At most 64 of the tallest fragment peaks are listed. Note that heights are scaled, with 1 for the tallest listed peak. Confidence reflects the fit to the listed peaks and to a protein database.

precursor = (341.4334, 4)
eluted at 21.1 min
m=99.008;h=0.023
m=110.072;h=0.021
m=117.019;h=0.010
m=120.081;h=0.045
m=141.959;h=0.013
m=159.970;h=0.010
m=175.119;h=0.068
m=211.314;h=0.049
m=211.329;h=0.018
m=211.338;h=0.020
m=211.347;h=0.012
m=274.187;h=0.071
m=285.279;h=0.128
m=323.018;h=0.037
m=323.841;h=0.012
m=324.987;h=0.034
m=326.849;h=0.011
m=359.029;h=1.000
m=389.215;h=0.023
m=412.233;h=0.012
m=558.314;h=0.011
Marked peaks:
175.119 → y1
274.187 → y2
389.215 → y3
558.314 → b5
110.072 → immonium H
Proposed peptide: IGHLHVTTDDVR - high
Formula: C58H95N19O19
Intensity explained: 12%
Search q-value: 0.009
Observed mass: 1361.704 Da

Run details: Sample origin: Cupriavidus necator H16. Recorded for this sample: strain: H16 (DSM 428); genome: GCA_000009285.2; material: whole cells; setting: chemostat steady state; medium: minimal medium, ammonium limitation (fructose carbon source); dilution rate: 0.25 per hour. Proteolysis: trypsin. MS2 spectra: HCD, acquired on Q Exactive HF.